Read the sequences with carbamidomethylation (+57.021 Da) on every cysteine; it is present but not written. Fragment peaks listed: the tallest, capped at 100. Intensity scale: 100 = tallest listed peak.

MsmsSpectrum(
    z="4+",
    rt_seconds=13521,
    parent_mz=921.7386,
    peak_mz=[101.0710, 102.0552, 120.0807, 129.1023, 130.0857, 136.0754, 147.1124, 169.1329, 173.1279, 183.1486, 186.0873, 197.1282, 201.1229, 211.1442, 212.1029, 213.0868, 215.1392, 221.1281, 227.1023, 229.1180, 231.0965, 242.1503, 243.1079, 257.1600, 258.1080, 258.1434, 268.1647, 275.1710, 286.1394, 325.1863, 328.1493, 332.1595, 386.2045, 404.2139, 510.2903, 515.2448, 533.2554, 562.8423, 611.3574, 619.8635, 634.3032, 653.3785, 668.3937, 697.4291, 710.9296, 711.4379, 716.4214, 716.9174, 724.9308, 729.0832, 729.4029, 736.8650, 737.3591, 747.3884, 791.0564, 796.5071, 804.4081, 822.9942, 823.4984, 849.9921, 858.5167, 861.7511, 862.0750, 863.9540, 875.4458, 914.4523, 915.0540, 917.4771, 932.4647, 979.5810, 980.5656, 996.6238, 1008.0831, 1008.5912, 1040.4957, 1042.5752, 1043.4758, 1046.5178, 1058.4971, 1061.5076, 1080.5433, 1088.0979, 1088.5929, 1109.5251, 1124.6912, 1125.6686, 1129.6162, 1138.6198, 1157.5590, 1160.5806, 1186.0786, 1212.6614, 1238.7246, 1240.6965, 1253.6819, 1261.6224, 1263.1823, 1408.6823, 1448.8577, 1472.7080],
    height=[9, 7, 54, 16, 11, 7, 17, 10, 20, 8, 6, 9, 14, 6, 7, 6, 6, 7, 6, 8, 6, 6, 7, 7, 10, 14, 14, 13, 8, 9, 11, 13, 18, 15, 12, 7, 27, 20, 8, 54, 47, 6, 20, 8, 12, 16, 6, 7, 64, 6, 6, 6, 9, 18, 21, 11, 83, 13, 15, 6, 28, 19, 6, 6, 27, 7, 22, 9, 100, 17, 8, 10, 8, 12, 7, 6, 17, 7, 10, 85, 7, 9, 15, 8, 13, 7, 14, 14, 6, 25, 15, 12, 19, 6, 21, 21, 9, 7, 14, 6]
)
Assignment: RKLVAEVSLQNPLPVALEGCTFTVEGAGLTEEQK
Estimated confidence: 99%
Modified residues: only the fixed ones; Calculated mass: 3682.9240 Da; Precursor error: +0.3 ppm; Share of listed intensity explained: 82%; Source protein: Protein-glutamine gamma-glutamyltransferase 2 (TGM2, P21980); Protein positions: 601-634; Measured neutral mass: 3682.925 Da
Ion assignments: 932.46 [y9], 1061.51 [y10], 804.41 [y7], 724.93 [b13++], 120.08 [F immonium], 619.86 [b11++], 634.30 [y5], 858.52 [b16++], 533.26 [y4], 875.45 [y8], 1160.58 [y11], 915.05 [b17++], 1261.62 [y12], 1253.68 [b23-H2O++], 562.84 [b10++], 173.13 [SL-CO internal], 668.39 [b12++], 1238.72 [b11], 747.39 [y6], 386.20 [y3-H2O], 147.11 [y1], 979.58 [b18++], 129.10 [y1-H2O], 823.50 [b15++ 13C], 1088.59 [b20++ 13C], 404.21 [y3], 1129.62 [b21-H2O++], 268.16 [PVA internal], 1138.62 [b21++], 201.12 [SL internal], 1448.86 [b13], 258.14 [y2-NH3], 822.99 [b15++], 275.17 [y2], 510.29 [PVALE internal], 1008.59 [b19++ 13C], 796.51 [b7], 130.09 [y1-NH3], 996.62 [b9], 258.11 [EQ internal], 169.13 [PV-CO internal], 197.13 [PV internal], 325.19 [NPL internal], 1088.10 [b20++], 101.07 [Q immonium], 917.48 [p-NH3++++], 183.15 [PL-CO internal], 611.36 [b11-NH3++], 697.43 [b6], 229.12 [EV internal], 1109.53 [y21-H2O++], 1008.08 [b19++], 286.14 [VEG internal], 1408.68 [y13], 716.92 [b13-NH3++ 13C], 212.10 [NP internal], 914.45 [y9-H2O], 102.06 [E immonium], 515.24 [y4-H2O], 243.11 [QN internal], 257.16 [y2-H2O], 231.10 [TE internal], 716.42 [b13-NH3++], 653.38 [b18+++], 242.15 [LQ internal], 211.14 [PL internal], 215.14 [LT internal], 213.09 [TE-H2O internal], 849.99 [b16-NH3++], 186.09 [GAG internal]

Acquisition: Source species: Homo sapiens. Recorded for this sample: material: cell line; strain: OVCA433. Enzyme: trypsin. Tandem mass spectra were obtained by HCD.